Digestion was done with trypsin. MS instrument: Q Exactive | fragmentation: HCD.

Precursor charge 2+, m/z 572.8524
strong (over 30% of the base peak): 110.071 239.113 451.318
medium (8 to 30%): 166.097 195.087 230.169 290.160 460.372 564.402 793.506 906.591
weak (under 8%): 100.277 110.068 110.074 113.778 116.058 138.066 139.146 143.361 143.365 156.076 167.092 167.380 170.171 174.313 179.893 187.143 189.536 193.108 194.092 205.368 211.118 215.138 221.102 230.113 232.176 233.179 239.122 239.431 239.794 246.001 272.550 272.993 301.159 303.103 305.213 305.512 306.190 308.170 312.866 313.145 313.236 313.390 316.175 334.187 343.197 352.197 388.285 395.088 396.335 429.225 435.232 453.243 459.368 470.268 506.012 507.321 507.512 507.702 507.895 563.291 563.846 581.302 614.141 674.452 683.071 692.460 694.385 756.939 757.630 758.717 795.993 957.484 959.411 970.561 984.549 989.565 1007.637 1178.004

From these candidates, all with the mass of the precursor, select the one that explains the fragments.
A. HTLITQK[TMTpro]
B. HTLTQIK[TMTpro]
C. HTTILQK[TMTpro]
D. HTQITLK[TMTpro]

B, namely HTLTQIK[TMTpro].

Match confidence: confident, 99%
Assigned peaks: imm H = 110.071; b2 = 239.113; y1 = 451.318; y2 = 564.402; y5 = 906.591; y4 = 793.506; whole tag = 305.213; a2 = 211.118; b3 = 352.197; y3 = 692.460; b2-H2O = 221.102; TL internal = 215.138; b6 = 694.385; TQ internal = 230.113; b4 = 453.243; b5-H2O = 563.291; TL-CO internal = 187.143; b5 = 581.302; prec-H2O 2+ = 563.846; b4-H2O = 435.232; y6 = 1007.637; b3-H2O = 334.187; LTQ internal = 343.197; y3-H2O = 674.452